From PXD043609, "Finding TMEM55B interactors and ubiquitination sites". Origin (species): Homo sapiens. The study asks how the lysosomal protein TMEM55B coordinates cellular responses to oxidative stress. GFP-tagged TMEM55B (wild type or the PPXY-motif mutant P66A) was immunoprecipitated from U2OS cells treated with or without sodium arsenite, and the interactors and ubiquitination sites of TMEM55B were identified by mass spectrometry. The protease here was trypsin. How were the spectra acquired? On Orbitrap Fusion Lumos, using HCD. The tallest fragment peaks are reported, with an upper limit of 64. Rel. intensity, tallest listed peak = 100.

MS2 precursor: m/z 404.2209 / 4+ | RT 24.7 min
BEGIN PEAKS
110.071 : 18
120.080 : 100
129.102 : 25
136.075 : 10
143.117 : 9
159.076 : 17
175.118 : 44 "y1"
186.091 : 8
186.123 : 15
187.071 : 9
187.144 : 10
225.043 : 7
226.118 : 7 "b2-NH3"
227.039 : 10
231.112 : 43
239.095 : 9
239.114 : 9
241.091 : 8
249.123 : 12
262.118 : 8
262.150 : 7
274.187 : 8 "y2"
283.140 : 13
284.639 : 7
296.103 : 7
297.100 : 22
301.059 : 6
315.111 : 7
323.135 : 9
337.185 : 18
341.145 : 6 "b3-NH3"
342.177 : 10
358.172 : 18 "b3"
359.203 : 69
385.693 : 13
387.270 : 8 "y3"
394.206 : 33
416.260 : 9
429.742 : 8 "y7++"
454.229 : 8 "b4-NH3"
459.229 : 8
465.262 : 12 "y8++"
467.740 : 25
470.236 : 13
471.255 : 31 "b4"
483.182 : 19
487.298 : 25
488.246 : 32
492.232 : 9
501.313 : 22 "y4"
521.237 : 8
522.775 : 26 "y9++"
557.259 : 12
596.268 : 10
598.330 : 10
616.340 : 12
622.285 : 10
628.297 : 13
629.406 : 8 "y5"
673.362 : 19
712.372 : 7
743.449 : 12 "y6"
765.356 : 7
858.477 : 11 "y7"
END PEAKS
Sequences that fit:
* KNDLVDADNKNLVR (0.99)
Mods: none | Molecular formula: C67H116N22O24 | Precursor mass error: +0.7 ppm | Bond coverage: 11 of 13 | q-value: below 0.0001